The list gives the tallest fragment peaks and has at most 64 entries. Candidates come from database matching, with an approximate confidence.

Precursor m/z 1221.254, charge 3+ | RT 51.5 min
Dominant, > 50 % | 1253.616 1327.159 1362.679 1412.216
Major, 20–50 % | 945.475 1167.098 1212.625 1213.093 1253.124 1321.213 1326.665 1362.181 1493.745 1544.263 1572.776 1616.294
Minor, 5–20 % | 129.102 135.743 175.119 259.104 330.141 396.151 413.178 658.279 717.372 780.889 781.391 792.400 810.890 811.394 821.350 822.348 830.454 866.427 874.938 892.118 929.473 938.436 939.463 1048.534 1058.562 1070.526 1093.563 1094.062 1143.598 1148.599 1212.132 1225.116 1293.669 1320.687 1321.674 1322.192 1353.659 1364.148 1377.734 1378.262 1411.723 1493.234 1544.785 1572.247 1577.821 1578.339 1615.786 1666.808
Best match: SGNATSGTYVAFGDFGLQVLDRGWITNN(deam)QIEACR (confidence 30%); or SGNATSGTYVAFGDFGLQVLDRGWITN(deam)NQIEACR (confidence 25%); or SGNATSGTYVAFGDFGLQVLDRGWITNNQ(deam)IEACR (confidence 20%); or SGNATSGTYVAFGDFGLQ(deam)VLDRGWITNNQIEACR (confidence 10%)
The site of the modification is ambiguous.
Protein match: Large ribosomal subunit protein uL16 (rplP, B2UMT2) | Residues: 19-52 | Organism: Akkermansia muciniphila | Measured neutral mass: 3660.740 Da
What each peak is (first sequence): [(175.119, "y1"), (259.104, "b3"), (330.141, "b4"), (413.178, "b5-H2O"), (658.279, "b8-H2O"), (781.391, "y13 2+"), (821.350, "b9-H2O"), (822.348, "b9-NH3"), (938.436, "b10"), (1094.062, "y19 2+"), (1225.116, "y21 2+"), (1253.616, "y22 2+"), (1327.159, "y23 2+"), (1353.659, "y24-H2O 2+"), (1362.679, "y24 2+"), (1412.216, "y25 2+"), (1493.745, "y26 2+"), (1544.263, "y27 2+"), (1572.776, "y28 2+"), (1616.294, "y29 2+"), (1666.808, "y30 2+")]

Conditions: The specimen is from Akkermansia muciniphila ATCC BAA-835. Conditions of this sample: strain: MucT (ATCC BAA-835); material: cells; medium: basal medium; treatment: vehicle control; time: 12 h. Digested with trypsin. These are HCD spectra acquired on Orbitrap Exploris 480.